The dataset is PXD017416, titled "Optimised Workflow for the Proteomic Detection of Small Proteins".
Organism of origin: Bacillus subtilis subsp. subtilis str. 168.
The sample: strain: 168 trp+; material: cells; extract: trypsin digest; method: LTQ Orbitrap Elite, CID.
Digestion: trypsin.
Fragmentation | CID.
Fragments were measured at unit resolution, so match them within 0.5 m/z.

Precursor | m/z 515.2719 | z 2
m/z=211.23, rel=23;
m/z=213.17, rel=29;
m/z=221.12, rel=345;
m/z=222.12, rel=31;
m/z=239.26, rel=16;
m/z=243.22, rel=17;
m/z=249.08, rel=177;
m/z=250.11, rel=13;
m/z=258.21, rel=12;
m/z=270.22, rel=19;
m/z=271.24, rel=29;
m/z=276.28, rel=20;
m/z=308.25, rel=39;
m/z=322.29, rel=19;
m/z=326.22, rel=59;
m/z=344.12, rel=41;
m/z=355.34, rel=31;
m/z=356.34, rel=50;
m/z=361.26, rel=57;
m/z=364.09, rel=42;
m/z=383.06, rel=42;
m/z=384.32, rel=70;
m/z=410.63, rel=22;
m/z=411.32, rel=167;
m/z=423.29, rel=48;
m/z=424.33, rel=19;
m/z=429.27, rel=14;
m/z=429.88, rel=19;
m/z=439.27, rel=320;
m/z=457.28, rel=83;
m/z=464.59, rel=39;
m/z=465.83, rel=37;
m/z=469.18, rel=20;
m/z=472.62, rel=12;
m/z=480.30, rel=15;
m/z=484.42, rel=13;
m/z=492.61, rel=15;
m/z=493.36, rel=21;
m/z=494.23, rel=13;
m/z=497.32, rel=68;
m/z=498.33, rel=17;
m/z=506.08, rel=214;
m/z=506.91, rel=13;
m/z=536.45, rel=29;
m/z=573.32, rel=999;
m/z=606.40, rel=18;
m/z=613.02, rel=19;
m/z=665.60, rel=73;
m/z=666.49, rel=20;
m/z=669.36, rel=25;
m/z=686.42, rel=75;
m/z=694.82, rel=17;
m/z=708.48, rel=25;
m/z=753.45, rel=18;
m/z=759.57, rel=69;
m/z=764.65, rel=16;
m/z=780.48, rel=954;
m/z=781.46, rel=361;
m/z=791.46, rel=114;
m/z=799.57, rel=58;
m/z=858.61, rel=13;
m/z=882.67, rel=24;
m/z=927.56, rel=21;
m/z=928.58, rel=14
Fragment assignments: 361.26 y2 +WR, 573.32 y4 +PD, 686.42 y5 +I, 799.57 y6 +I, 457.28 b4, 213.17 b2-H2O, 326.22 b3-H2O, 439.27 b4-H2O, 536.45 b5-H2O, 506.08 prec-H2O(2+)
Putative IDs:
#1 ETIIPDWR (prob. 0.95)
Modified residues: none
Chemical formula: C47H72N12O14
Theoretical neutral mass: 1028.5291 Da
Precursor mass error: +0.1 ppm
Matched intensity: 36%
Protein match: Putative ribosomal N-acetyltransferase YdaF (ydaF, P96579)
Organism: Bacillus subtilis
Neutral mass: 1028.529 Da